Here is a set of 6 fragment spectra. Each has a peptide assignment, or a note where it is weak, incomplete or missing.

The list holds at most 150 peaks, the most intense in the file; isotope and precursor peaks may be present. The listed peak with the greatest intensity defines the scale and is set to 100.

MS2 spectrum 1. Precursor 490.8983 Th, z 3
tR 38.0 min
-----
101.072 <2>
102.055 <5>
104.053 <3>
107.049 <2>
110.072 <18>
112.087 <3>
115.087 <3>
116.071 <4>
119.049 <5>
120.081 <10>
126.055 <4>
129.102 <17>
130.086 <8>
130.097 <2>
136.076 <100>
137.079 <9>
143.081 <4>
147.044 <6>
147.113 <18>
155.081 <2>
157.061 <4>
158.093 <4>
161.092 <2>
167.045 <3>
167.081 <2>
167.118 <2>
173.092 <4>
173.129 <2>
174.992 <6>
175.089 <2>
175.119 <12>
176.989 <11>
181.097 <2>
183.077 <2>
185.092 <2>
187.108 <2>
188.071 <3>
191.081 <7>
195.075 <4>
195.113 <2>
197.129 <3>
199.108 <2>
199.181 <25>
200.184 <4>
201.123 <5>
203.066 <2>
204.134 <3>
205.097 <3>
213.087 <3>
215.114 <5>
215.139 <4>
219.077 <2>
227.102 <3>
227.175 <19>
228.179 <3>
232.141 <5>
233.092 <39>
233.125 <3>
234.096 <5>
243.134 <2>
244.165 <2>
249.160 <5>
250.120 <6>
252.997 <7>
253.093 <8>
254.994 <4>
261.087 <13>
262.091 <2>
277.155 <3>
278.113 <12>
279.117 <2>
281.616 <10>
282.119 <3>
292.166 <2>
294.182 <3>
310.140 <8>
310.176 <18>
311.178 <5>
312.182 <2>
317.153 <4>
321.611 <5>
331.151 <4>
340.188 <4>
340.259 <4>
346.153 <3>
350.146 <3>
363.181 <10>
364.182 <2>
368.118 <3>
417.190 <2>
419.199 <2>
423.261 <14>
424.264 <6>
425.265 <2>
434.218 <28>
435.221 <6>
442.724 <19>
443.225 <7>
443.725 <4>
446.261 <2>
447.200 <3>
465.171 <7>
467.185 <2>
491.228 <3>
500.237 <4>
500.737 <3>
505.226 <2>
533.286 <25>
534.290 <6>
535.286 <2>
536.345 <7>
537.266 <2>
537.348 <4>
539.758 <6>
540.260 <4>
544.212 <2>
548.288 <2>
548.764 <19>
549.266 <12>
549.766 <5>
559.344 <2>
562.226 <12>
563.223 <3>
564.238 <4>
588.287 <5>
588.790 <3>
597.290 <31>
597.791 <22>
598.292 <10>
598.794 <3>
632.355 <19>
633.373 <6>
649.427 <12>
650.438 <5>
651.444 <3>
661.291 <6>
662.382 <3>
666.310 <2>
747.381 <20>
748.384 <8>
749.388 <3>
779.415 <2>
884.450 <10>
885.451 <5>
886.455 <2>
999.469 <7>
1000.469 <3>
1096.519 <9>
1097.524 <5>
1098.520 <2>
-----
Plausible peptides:
#1 YNPPDHDVVAMGR, 99%
Modifications: none; Matched intensity: 55%; Protein match: Homeotic protein female sterile (fs(1)h, P13709)
Peak annotations: 136.08 immonium Y, 597.29 y11++, 434.22 y4, 533.29 y5, 597.79 y11++ isotope, 747.38 y7, 548.76 y10++, 442.72 y8++, 632.36 y6, 110.07 immonium H, 261.09 b2-NH3, 278.11 b2, 562.23 PPDHD internal, 175.12 y1, 549.27 y10++ isotope, 363.18 y3, 598.29 y11++ 2nd isotope, 137.08 immonium Y isotope, 1096.52 y10, 253.09 DH internal, 748.38 y7 isotope, 310.14 PPD internal, 999.47 y9, 465.17 PDHD internal, 443.23 y8++ isotope, 539.76 y10-H2O++, 435.22 y4 isotope, 661.29 PPDHDV internal, 534.29 y5 isotope, 250.12 a2, 215.11 y2-NH3, 1097.52 y10 isotope, 549.77 y10++ 2nd isotope, 588.29 y11-H2O++, 232.14 y2, 540.26 y10-H2O++ isotope, 500.24 y9++, 564.24 PDHDV internal, 158.09 y1-NH3, 443.73 y8++ 2nd isotope, 588.79 y11-H2O++ isotope, 346.15 y3-NH3, 350.15 PDH internal, 500.74 y9++ isotope, 1000.47 y9 isotope, 112.09 immonium R-NH3, 447.20 PPDH internal, 749.39 y7 2nd isotope, 368.12 DHD internal, 213.09 PD internal, 104.05 immonium M, 598.79 y11++ 3rd isotope, 262.09 b2-NH3 isotope, 1098.52 y10 2nd isotope, 185.09 PD-CO internal, 417.19 y4-NH3, 364.18 y3 isotope, 467.19 DHDV internal, 195.11 PP internal, 279.12 b2 isotope, 167.12 PP-CO internal

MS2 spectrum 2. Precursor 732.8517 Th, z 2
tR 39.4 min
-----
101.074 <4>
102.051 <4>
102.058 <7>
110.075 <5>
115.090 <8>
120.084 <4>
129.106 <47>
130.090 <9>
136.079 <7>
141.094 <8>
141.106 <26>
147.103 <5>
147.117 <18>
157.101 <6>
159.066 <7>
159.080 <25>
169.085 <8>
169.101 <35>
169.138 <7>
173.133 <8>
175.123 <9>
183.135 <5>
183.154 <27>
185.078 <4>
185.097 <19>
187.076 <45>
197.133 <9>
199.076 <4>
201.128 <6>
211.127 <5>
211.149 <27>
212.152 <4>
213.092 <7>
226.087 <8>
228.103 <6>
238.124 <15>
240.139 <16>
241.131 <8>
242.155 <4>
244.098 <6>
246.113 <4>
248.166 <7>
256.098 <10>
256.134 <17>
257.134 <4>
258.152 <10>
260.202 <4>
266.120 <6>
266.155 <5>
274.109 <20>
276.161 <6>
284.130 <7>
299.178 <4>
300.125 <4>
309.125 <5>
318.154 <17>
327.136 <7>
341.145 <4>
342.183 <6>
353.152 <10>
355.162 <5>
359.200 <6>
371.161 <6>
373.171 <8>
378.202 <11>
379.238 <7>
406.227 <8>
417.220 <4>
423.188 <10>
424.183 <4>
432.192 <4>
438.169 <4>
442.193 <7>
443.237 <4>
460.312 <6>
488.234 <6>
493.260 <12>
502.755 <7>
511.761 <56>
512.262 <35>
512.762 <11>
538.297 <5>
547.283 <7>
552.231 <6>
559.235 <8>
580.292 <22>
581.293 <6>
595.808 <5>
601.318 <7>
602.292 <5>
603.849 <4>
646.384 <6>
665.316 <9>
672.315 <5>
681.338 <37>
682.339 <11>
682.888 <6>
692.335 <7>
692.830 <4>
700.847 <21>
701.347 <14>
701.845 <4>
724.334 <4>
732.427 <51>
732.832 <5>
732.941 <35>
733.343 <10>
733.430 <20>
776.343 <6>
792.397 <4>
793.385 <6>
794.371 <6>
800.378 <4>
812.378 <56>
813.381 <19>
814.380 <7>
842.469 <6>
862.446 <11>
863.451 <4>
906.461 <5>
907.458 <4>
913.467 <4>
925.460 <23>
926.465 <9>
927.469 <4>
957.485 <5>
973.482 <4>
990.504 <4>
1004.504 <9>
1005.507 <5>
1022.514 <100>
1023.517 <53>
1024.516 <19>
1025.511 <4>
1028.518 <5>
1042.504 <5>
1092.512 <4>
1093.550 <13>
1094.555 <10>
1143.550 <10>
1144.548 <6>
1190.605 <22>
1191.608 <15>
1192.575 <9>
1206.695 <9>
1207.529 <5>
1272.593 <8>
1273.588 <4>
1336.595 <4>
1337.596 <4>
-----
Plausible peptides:
#1 KEDADLQLEM(ox)EK, 90%
Modifications: oxidation on M10; Matched intensity: 12%
Peak annotations: 700.85 precursor-CH4SO++, 701.35 precursor-CH4SO++ isotope, 423.19 y3, 1143.55 y10-CH4SO, 665.32 y5, 1272.59 y11-CH4SO, 373.17 b3, 559.24 b5, 601.32 y5-CH4SO, 793.39 y6, 1144.55 y10-CH4SO isotope, 552.23 y4, 276.16 y2, 776.34 y6-NH3, 488.23 y4-CH4SO, 355.16 b3-H2O, 1028.52 y9-CH4SO, 1042.50 b9, 906.46 y7, 1207.53 y10, 672.32 b6, 957.49 y8-CH4SO, 907.46 y7 isotope, 1336.60 y11, 1337.60 y11 isotope, 701.85 precursor-CH4SO++ 2nd isotope, 1273.59 y11-CH4SO isotope, 800.38 b7, 724.33 precursor-NH3++, 913.47 b8, 1092.51 y9
Another precursor seems to contribute: DASPAPLMTSSGTTK, charge 2, m/z 732.36; its peaks: 406.23 y4, 442.19 b5, 493.26 y5, 580.29 y6, 681.34 y7, 812.38 y8, 925.46 y9, 1022.51 y10, 1093.55 y11, 1190.61 y12

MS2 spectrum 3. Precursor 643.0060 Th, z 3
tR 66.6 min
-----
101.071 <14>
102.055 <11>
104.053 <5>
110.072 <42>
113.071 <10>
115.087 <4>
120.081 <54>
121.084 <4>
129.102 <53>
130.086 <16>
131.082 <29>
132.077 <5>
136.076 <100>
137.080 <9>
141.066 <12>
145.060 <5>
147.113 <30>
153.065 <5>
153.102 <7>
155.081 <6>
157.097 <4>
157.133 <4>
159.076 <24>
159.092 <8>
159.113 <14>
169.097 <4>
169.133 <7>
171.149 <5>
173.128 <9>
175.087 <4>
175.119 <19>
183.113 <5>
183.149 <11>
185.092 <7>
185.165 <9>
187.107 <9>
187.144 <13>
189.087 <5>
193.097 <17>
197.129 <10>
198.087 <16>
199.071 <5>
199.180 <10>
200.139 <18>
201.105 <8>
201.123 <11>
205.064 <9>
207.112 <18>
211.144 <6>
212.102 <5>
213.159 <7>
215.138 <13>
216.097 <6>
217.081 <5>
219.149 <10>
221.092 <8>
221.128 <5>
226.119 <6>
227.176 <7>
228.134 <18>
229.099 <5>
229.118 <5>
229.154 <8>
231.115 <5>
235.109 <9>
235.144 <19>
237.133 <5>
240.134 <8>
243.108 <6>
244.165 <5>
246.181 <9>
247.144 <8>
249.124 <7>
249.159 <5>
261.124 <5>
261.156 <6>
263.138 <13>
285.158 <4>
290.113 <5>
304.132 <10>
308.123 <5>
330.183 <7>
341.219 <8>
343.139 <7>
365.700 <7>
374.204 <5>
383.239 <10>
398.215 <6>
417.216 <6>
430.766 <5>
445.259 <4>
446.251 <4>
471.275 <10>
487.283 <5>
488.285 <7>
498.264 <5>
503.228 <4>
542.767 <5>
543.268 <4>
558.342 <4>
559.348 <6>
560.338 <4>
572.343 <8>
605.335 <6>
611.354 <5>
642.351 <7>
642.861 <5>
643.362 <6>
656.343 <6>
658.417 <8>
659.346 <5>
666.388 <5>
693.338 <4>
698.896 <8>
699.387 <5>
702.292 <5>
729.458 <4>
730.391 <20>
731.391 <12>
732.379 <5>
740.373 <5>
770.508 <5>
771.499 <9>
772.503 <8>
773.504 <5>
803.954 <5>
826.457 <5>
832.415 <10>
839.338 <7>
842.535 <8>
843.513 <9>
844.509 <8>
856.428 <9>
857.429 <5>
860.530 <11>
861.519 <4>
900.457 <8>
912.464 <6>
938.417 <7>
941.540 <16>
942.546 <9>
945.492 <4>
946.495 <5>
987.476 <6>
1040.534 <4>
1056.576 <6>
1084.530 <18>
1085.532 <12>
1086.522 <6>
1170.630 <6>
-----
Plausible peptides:
#1 KVAM(ox)VNAIPMNMLDHVK, 99%
Modifications: oxidation on M4; Matched intensity: 22%; Protein match: FACT complex subunit spt16 (dre4, Q8IRG6)
Peak annotations: 129.10 y1-H2O, 110.07 immonium H, 147.11 y1, 730.39 b7, 1084.53 y9, 130.09 y1-NH3, 731.39 b7 isotope, 1085.53 y9 isotope, 832.42 b15-H2O++, 383.24 y3, 246.18 y2, 856.43 y7, 229.15 y2-NH3, 330.18 b6++, 365.70 b7++, 987.48 y8, 211.14 b2-NH3, 542.77 y9++, 611.35 y5, 857.43 y7 isotope, 104.05 immonium M, 732.38 y13-H2O++, 498.26 y4, 666.39 b7-CH4SO, 543.27 y9++ isotope

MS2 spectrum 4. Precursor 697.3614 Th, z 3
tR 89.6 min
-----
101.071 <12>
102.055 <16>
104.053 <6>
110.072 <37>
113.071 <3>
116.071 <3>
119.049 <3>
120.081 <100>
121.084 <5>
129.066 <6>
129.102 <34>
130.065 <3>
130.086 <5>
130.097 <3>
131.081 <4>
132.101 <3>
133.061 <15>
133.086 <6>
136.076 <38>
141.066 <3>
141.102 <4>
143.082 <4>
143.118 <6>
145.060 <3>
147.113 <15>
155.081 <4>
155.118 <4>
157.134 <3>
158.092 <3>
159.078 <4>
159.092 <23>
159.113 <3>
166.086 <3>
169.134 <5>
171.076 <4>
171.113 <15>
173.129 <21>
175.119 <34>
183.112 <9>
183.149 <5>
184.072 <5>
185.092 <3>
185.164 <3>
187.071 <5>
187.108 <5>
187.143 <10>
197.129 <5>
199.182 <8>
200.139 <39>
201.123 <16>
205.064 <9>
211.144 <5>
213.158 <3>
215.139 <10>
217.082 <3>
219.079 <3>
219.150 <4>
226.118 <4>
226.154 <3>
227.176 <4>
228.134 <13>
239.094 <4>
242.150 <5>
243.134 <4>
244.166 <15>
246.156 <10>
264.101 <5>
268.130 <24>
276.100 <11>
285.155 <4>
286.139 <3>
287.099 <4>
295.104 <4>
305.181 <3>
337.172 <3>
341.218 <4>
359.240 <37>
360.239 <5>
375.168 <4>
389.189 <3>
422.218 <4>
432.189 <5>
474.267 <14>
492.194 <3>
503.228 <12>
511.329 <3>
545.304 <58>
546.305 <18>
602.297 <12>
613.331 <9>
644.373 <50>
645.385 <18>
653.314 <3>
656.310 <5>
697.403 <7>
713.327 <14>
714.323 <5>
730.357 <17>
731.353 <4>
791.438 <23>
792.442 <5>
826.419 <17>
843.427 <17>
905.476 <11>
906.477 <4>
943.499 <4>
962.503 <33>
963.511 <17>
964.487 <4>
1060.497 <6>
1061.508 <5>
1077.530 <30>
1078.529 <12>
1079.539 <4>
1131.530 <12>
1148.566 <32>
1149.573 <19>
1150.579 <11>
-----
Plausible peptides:
#1 NIGM(ox)AVAGLVADGNFVADIAR, 99%
Modifications: oxidation on M4; Matched intensity: 62%; Protein match: Proteasome subunit alpha type-3 (Prosalpha7, Q9V5C6)
Peak annotations: 120.08 immonium F, 545.30 y5, 644.37 y6, 200.14 a2, 359.24 y3, 175.12 y1, 962.50 y9, 1148.57 y11, 1077.53 y10, 268.13 b3-NH3, 791.44 y7, 1149.57 y11 isotope, 546.31 y5 isotope, 963.51 y9 isotope, 730.36 b8, 826.42 b9-NH3, 171.11 IG internal, 713.33 b8-NH3, 474.27 y4, 228.13 b2, 1078.53 y10 isotope, 602.30 b6, 101.07 AG-CO internal, 503.23 b5, 1150.58 y11 2nd isotope, 276.10 GM(ox)A internal, 905.48 y8, 246.16 y2, 205.06 GM(ox) internal, 143.12 IG-CO internal, 104.05 immonium M, 129.07 AG internal, 1060.50 y10-NH3, 792.44 y7 isotope, 432.19 b4, 242.15 AVA internal, 656.31 b7-NH3, 1061.51 y10-NH3 isotope, 121.08 immonium F isotope, 714.32 b8-NH3 isotope, 187.07 AD internal, 375.17 GM(ox)AV internal, 341.22 VAGL internal, 159.08 AD-CO internal, 285.16 b3, 1079.54 y10 2nd isotope, 287.10 DGN internal, 906.48 y8 isotope, 286.14 VAD internal, 213.16 LV internal, 185.16 LV-CO internal, 158.09 y1-NH3, 219.08 M(ox)A internal

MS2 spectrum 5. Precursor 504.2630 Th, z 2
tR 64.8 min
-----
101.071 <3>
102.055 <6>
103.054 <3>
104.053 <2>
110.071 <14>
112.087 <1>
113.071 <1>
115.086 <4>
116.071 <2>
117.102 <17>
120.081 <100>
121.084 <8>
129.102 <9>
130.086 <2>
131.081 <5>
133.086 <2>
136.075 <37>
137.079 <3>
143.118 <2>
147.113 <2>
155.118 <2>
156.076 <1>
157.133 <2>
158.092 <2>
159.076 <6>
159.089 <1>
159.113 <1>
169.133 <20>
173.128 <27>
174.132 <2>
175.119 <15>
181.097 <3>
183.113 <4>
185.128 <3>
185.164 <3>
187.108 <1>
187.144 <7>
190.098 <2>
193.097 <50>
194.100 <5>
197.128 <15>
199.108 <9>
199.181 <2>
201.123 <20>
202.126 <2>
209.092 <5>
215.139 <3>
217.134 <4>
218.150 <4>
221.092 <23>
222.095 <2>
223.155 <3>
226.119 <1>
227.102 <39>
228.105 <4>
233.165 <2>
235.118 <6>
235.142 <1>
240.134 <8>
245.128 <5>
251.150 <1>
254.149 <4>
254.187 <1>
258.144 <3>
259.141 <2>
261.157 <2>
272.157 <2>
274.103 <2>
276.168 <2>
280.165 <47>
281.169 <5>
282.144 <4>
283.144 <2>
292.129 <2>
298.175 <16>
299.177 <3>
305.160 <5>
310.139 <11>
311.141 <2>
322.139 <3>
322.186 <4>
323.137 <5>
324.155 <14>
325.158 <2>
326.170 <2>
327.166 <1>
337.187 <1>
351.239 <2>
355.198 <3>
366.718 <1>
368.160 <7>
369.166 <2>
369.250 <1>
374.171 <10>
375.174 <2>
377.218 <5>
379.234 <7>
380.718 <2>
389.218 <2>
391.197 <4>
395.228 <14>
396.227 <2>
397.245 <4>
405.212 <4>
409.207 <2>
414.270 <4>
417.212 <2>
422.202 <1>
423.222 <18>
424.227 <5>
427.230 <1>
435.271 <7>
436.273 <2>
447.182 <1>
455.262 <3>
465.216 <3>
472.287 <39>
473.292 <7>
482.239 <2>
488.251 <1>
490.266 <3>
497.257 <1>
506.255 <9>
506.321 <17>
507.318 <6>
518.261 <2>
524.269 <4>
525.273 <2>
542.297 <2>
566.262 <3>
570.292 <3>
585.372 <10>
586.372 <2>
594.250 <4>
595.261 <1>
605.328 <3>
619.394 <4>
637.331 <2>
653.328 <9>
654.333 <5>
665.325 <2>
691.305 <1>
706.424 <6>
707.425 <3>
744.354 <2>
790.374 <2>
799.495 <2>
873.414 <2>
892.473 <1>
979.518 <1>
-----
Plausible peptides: none found

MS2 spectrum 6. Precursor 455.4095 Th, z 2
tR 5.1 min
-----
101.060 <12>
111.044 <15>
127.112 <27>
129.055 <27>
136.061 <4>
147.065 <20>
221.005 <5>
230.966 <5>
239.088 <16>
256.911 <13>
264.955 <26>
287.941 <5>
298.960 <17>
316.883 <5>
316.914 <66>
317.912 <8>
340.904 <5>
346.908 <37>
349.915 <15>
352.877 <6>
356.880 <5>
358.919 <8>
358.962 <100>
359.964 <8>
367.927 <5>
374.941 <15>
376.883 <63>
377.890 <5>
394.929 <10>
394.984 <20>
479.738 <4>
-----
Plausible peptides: unknown

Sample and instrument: Organism of origin: Drosophila melanogaster. Protease for the digest: trypsin. The mass spectrometer used was Q Exactive, with HCD as the fragmentation method.